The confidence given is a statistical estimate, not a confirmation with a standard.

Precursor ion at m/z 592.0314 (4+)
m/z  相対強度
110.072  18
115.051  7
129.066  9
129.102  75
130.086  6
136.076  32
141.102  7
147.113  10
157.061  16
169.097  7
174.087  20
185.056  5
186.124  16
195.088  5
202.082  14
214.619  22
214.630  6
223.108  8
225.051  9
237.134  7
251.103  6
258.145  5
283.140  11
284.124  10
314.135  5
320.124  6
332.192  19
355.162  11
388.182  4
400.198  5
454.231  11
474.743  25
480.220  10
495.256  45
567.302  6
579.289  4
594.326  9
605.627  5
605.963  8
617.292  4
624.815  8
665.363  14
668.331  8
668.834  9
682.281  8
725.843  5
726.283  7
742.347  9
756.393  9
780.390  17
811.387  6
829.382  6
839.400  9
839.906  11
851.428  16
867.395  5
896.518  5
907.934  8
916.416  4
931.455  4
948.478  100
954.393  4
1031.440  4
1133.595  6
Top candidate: NSSYVHGGLDSN[Deamidated]GKPADAVYGQK, high
Elemental formula: C101H153N29O37 | Theoretical neutral mass: 2364.0982 Da | Matched intensity: 79% | Bond coverage: 15 of 22 | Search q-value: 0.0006 | Protein match: Ras GTPase-activating protein-binding protein 1 (G3BP1, Q13283) | Neutral mass: 2364.096 Da
Annotation: 110.072: imm H, 115.051: internal-GG, 129.102: y1-H2O, 130.086: y1-NH3, 136.076: imm Y, 141.102: internal-PA-CO, 147.113: y1, 169.097: internal-PA, 174.087: a2, 185.056: b2-NH3, 186.124: internal-GK, 195.088: internal-HG, 202.082: b2, 223.108: internal-SY-CO, 237.134: internal-VH, 251.103: internal-SY, 258.145: y2-NH3, 284.124: internal-PAD, 332.192: y3, 355.162: internal-PADA, 388.182: internal-SN[Deamidated]GK, 400.198: internal-YVH, 454.231: internal-PADAV, 474.743: y9++, 495.256: y4, 567.302: y11++, 594.326: y5, 605.627: y18+++, 605.963: y18+++ M+1, 617.292: internal-PADAVY, 624.815: y12++, 665.363: y6, 668.331: y13++, 668.834: y13++ M+1, 725.843: y14++, 780.390: y7, 839.400: y17++, 839.906: y17++ M+1, 851.428: y8, 907.934: y18++, 931.455: y9-NH3, 948.478: y9, 1133.595: y11

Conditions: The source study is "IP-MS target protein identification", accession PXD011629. Sample conditions: material: SDS-PAGE gel band of immunoprecipitate; treatment: immunoprecipitation with monoclonal antibody; extract: antibody pull-down, in-gel digest. The enzyme used for digestion was trypsin. Fragmentation: HCD.